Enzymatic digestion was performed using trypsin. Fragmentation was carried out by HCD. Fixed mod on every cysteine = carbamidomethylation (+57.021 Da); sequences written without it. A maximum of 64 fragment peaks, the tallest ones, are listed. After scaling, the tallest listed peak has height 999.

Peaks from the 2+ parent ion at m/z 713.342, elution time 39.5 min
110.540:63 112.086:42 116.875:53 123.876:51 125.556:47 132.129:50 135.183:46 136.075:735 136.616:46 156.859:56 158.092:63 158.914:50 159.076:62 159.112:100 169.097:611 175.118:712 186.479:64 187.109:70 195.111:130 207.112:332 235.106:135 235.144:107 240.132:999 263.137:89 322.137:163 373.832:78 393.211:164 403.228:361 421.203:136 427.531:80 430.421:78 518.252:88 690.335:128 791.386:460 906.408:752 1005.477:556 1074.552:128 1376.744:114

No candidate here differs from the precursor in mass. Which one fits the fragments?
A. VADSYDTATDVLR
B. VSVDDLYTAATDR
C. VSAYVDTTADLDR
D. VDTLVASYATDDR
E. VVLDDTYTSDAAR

C, which is VSAYVDTTADLDR. For the b and y ions, the match counts are 1 for A, 2 for B, 9 for C, 1 for D and 1 for E.

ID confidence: 99%
Peak assignments: 175.118 [y1]; 403.228 [y3]; 518.252 [y4]; 690.335 [y6]; 791.386 [y7]; 906.408 [y8]; 1005.477 [y9]; 187.109 [b2]; 421.203 [b4]; 158.092 [y1-NH3]; 169.097 [b2-H2O]; 240.132 [b3-H2O]; 159.112 [a2]; 393.211 [a4]; 159.076 [int SA]; 207.112 [int AY-CO]; 235.106 [int AY]; 235.144 [int YV-CO]; 263.137 [int YV]; 322.137 [int SAY]; 112.086 [R-NH3 immonium]; 136.075 [Y immonium]